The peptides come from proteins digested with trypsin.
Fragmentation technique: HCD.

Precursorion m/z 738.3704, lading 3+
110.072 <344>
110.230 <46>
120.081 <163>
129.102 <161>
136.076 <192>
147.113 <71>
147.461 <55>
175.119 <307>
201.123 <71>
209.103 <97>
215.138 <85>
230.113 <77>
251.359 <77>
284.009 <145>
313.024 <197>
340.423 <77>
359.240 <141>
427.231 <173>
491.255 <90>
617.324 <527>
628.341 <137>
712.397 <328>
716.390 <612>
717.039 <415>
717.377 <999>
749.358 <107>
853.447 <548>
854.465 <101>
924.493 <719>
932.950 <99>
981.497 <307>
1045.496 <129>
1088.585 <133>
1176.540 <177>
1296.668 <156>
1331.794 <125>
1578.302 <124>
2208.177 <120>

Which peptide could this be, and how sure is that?
RLEEALM[Oxidation]ADMLAHVEELAR - 0.98

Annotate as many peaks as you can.
110.072 is Imm-H; 175.119 is y1; 209.103 is AH internal; 359.240 is y3; 427.231 is y7^2; 617.324 is y5; 712.397 is b6; 716.390 is y6; 717.039 is p-64^3; 717.377 is p-64^3+i; 749.358 is b13^2; 853.447 is y7; 924.493 is y8; 981.497 is b9-64; 1045.496 is b9; 1176.540 is b10